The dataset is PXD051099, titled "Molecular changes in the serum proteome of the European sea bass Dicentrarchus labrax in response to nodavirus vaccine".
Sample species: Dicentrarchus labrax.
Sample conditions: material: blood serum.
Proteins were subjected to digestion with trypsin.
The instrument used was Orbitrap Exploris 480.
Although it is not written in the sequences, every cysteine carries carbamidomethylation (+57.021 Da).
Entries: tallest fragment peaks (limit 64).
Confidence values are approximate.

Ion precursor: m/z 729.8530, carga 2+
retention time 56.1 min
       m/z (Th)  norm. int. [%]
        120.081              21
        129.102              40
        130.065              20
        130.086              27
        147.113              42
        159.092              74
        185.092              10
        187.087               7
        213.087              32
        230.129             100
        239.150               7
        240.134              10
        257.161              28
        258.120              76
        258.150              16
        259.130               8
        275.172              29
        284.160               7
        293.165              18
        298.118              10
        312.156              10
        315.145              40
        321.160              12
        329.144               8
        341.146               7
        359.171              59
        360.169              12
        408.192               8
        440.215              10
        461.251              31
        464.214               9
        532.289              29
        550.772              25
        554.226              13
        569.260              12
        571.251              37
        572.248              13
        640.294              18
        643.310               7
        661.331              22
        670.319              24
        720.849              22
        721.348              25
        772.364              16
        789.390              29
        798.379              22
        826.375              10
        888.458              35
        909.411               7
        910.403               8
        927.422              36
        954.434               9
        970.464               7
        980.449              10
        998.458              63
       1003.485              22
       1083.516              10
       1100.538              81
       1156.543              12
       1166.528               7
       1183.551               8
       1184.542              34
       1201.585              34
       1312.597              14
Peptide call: none found